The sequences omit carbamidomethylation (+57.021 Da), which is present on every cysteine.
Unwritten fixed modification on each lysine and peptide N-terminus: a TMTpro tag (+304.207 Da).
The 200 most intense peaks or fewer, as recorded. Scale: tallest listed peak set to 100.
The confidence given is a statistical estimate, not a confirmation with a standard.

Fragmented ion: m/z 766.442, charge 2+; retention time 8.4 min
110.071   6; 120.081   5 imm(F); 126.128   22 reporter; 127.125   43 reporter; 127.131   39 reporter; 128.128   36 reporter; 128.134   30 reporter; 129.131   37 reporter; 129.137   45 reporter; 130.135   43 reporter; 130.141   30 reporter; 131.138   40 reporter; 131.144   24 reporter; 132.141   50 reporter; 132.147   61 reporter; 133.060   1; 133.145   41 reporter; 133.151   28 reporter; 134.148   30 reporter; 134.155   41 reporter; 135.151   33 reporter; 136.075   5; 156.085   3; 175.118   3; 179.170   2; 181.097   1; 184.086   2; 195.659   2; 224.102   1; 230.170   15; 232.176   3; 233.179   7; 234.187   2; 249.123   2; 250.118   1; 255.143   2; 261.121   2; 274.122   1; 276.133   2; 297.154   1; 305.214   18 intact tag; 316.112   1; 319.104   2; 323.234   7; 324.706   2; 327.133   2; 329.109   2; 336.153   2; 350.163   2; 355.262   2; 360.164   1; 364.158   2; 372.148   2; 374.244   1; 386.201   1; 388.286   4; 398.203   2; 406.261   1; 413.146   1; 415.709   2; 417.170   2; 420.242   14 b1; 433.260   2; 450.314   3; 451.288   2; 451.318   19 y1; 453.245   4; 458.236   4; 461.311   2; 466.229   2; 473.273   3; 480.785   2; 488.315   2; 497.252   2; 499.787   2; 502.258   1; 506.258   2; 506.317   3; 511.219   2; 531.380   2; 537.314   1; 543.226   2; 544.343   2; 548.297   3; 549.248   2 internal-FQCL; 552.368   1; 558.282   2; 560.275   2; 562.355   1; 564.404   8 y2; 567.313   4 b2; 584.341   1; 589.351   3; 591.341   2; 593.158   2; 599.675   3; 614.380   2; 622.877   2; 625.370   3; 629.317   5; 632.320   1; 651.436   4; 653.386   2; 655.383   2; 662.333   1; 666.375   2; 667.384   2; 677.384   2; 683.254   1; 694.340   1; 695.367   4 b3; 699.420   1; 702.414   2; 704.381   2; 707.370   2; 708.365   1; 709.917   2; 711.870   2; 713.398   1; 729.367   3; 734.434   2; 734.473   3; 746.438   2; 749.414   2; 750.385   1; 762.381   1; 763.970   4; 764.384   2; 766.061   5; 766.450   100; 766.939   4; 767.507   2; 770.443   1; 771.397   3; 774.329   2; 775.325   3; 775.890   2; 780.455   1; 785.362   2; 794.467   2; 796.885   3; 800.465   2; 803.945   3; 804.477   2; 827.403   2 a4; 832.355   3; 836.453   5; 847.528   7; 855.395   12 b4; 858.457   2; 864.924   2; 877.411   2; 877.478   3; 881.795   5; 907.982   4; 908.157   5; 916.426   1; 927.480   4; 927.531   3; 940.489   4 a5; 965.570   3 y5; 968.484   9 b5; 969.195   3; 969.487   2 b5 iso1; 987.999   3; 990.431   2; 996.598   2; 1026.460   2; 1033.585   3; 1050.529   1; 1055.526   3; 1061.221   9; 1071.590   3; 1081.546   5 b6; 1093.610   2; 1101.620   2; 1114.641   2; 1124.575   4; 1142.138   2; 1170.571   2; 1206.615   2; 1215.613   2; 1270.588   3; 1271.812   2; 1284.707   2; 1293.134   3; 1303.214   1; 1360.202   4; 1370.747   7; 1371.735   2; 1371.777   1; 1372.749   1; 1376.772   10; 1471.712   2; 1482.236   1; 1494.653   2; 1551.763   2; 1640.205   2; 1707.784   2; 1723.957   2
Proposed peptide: DFQCLIK
Confidence in the match: very likely, 95%
Modifications: only the fixed ones
Theoretical neutral mass: 1530.8725 Da
Matched intensity: 60%
Bond coverage: 6 of 6
Protein: PX domain-containing protein kinase-like protein (PXK, Q7Z7A4)
Species: Homo sapiens
Order not shown by the fragments: none

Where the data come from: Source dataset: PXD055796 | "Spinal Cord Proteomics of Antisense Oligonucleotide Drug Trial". Sampled organism(s): Homo sapiens. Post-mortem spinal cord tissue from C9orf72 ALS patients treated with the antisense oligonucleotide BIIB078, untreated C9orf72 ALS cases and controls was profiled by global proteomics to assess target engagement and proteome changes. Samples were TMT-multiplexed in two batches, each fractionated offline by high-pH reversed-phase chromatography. Recorded for this sample: run type: fraction series; material: spinal cord tissue; extract: high-pH reversed-phase peptide fraction; fraction: 06. The proteins had been digested by trypsin. Fragmentation was carried out by HCD, with Orbitrap Astral as the instrument.